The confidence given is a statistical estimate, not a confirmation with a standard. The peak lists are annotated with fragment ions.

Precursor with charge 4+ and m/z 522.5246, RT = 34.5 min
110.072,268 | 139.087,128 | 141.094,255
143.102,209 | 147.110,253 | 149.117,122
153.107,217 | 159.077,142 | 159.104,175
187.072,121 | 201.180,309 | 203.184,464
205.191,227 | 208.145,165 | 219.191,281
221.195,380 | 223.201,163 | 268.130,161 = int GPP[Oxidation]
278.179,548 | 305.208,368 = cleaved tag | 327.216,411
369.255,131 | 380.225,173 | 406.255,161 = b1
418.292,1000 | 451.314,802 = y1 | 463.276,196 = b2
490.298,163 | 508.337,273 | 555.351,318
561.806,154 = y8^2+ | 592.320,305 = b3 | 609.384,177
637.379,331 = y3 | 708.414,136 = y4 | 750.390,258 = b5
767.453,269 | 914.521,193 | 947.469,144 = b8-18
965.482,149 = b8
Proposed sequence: [iTRAQ8plex]-TGETGASGPP[Oxidation]GFAGEK[iTRAQ8plex]
Confidence: 65%
Measured neutral mass: 2086.069 Da

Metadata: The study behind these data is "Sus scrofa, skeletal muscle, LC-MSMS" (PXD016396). The sample originates from Sus scrofa domesticus. Sample conditions: run type: fraction series; strain: Duroc x Landrace x Large White crossbred; material: longissimus dorsi skeletal muscle; multiplexed diets: control (1.31% lysine), lysine deficiency (0.83% lysine), lysine rescue, pooled reference; fraction: 8. Digested with trypsin. MS instrument: Orbitrap Fusion | fragmentation: HCD.